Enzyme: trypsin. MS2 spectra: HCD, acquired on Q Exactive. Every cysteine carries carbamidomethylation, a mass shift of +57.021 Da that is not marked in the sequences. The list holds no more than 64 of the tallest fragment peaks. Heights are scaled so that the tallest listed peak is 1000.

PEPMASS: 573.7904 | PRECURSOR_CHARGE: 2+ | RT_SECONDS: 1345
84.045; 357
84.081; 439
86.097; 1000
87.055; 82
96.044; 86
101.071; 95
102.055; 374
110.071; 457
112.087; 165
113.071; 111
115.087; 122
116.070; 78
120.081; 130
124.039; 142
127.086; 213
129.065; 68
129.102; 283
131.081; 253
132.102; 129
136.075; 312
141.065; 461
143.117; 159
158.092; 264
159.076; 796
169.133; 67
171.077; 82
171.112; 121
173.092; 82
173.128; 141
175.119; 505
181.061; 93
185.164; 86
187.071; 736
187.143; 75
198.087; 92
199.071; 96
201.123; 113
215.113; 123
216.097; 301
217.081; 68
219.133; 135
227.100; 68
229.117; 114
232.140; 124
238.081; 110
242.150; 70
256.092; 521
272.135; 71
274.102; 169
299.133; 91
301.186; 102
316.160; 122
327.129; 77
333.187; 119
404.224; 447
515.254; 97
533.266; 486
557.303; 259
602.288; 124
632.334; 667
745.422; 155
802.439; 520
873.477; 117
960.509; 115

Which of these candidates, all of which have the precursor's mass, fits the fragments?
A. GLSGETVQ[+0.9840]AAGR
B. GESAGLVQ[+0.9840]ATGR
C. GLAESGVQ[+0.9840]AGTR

B, peptide GESAGLVQ[+0.9840]ATGR. Compare the matched b and y ions: 3 for A, 12 for B and 8 for C.

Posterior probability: 0.99
Assigned peaks:
ion	m/z
imm. E-H2O	84.045
imm. L/I	86.097
internal AG-CO	101.071
imm. E	102.055
imm. R-NH3	112.087
internal AG	129.065
internal GL-CO	143.117
y1-NH3	158.092
a2	159.076
internal GL	171.112
internal AT	173.092
y1	175.119
b2	187.071
internal SAG-H2O	198.087
internal ES-H2O	199.071
internal VQ[+0.9840]-CO	201.123
y2-NH3	215.113
internal SAG	216.097
internal ES	217.081
internal VQ[+0.9840]	229.117
y2	232.140
internal AGL	242.150
b3-H2O	256.092
b3	274.102
y3-NH3	316.160
b4-H2O	327.129
y3	333.187
y4	404.224
y5	533.266
y6	632.334
y7	745.422
y8	802.439
y9	873.477
y10	960.509